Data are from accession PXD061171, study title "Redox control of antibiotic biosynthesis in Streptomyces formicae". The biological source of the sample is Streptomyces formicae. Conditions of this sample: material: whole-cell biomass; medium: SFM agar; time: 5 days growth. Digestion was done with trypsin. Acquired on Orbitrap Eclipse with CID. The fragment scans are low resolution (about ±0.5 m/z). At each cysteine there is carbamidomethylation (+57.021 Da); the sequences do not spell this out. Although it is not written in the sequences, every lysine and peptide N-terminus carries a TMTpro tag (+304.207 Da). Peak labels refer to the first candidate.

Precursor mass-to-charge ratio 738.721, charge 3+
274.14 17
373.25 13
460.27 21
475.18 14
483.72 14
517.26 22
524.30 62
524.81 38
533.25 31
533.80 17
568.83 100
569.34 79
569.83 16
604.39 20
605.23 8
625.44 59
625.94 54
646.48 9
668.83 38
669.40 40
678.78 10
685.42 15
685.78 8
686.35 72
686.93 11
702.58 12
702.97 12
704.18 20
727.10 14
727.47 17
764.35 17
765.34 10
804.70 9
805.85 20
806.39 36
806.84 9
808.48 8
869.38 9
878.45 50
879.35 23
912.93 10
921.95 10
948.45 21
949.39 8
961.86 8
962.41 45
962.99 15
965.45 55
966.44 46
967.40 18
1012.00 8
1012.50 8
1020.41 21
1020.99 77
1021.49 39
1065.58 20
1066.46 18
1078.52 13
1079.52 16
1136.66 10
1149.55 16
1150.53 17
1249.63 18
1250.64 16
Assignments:
y2 +VR	274.14
y3 +V	373.25
y4 +S	460.27
y5 +G	517.26
y6 +S	604.39
y7 +C	764.35
y8 +N	878.45
y9 +S	965.45
y10 +L	1078.52
y11 +A	1149.55
y14²⁺ +GTV	704.18
b5	808.48
b8 +GTV	1065.58
b9 +A	1136.66
b9²⁺	568.83
b10 +L	1249.63
b11²⁺ +S	668.83
b13²⁺ +NC	806.39
b16²⁺ +SGS	921.95
b18²⁺ +VV	1020.99
y9²⁺ or b7²⁺	483.72
y9-NH3 or b7-H2O	948.45
y6 isotope	605.23
y7 isotope	765.34
y8 isotope	879.35
b10 isotope	1250.64
Suggested sequence: AVDFAGTVALSNCSGSVVR [99%]
Modifications: only the fixed ones; Formula: C88[13C]7H157N25[15N]2O31S; Calculated monoisotopic mass: 2213.1435 Da; Intensity explained: 42%; From protein: Serine protease (KY5_5125, A0A291QFA6); Position in protein: 43-61; Measured neutral mass: 2213.141 Da